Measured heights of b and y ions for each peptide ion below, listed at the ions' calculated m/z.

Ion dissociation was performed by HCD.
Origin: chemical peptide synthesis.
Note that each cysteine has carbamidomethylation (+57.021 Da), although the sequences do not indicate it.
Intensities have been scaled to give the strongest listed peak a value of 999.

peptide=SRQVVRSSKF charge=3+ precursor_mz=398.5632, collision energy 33
166.086; 749 y1 | 244.140; 170 b2 | 363.722; 190 b6(2+) | 372.199; 220 b3 | 407.238; 130 b7(2+) | 450.754; 390 b8(2+) | 471.267; 170 b4 | 514.802; 999 b9(2+) | 570.336; 130 b5

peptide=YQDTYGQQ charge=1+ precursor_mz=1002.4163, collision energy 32
147.076; 320 y1 | 275.135; 200 y2 | 292.129; 999 b2 | 332.156; 200 y3 | 407.156; 559 b3 | 495.220; 380 y4 | 508.204; 380 b4

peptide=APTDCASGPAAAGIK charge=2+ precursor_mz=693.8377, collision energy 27
147.113; 80 y1 | 169.097; 140 b2 | 260.197; 30 y2 | 270.145; 90 b3 | 317.218; 100 y3 | 385.172; 160 b4 | 388.255; 110 y4 | 459.293; 60 y5 | 501.755; 40 y11(2+) | 545.202; 140 b5
609.793; 50 y13(2+) | 616.240; 130 b6 | 627.382; 120 y7 | 658.319; 999 y14(2+) | 684.404; 310 y8 | 703.272; 60 b7 | 760.293; 40 b8 | 771.436; 500 y9 | 842.473; 330 y10 | 928.383; 40 b10
999.420; 60 b11 | 1002.504; 280 y11 | 1070.457; 30 b12 | 1117.531; 270 y12 | 1127.479; 70 b13 | 1218.578; 350 y13 | 1240.563; 50 b14

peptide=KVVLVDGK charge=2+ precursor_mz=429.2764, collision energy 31
147.113; 209 y1 | 204.134; 403 y2 | 228.171; 75 b2 | 319.161; 999 y3 | 327.239; 60 b3 | 418.230; 388 y4 | 440.323; 45 b4 | 531.314; 283 y5 | 539.392; 60 b5 | 630.382; 746 y6
654.419; 45 b6 | 711.440; 75 b7 | 729.451; 388 y7

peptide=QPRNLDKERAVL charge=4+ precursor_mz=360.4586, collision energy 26
132.102; 999 y1 | 226.119; 83 b2 | 231.170; 42 y2 | 358.227; 208 y6(2+) | 382.220; 42 b3 | 403.555; 83 b10(3+) | 405.239; 42 y10(3+) | 415.740; 166 y7(2+) | 436.577; 333 b11(3+) | 437.589; 333 y11(3+)
458.309; 166 y4 | 472.282; 125 y8(2+) | 587.351; 416 y5 | 715.446; 208 y6 | 830.473; 166 y7

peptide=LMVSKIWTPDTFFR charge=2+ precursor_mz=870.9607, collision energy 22
559.327; 250 b5 | 672.411; 749 b6 | 782.383; 500 y6 | 858.491; 250 b7 | 883.431; 500 y7 | 959.538; 250 b8 | 1069.510; 999 y8 | 1182.594; 500 y9

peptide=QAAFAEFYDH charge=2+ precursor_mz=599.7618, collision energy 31
136.074; 90 Y immonium | 156.077; 999 y1 | 200.103; 480 b2 | 271.104; 749 y2 | 271.140; 370 b3 | 418.208; 40 b4 | 434.167; 509 y3 | 489.246; 20 b5 | 581.235; 629 y4 | 710.278; 569 y5
781.315; 989 y6 | 928.384; 400 y7 | 999.421; 480 y8 | 1070.458; 80 y9

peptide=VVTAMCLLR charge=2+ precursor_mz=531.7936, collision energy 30
175.119; 80 y1 | 199.144; 230 b2 | 288.203; 20 y2 | 300.192; 40 b3 | 346.683; 40 y5(2+) | 371.229; 10 b4 | 401.287; 10 y3 | 432.725; 20 y7(2+) | 561.318; 160 y4 | 692.358; 290 y5
763.395; 210 y6 | 864.443; 999 y7 | 963.511; 60 y8